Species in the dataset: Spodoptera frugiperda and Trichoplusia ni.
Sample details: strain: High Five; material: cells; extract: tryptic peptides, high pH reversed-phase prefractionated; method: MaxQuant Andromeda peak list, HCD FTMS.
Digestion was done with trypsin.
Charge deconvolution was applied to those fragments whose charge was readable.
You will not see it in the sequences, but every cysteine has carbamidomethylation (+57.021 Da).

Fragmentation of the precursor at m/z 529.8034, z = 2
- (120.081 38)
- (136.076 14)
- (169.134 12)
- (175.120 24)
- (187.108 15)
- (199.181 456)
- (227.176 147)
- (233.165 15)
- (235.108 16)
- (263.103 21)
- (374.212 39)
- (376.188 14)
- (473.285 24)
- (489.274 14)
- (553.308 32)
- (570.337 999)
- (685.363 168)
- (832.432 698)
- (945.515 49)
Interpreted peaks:
175.120,y1 +R
374.212,y3 +AQ
473.285,y4 +V
570.337,y5 +P
685.363,y6 +D
832.432,y7 +F
945.515,y8 +I
227.176,b2 +LI
489.274,b4 +FD
553.308,y5-17
199.181,a2
235.108,internal FD-28
263.103,internal FD
376.188,internal IFD
120.081,Imm-F
Suggested sequence: LIFDPVAQR (99%)
Mods: none | Elemental formula: C49H79N13O13 | Monoisotopic mass: 1057.5920 Da | Mass error: +0.2 ppm | Cleavages seen: 7 of 8 | Order not shown by the fragments: A7-Q8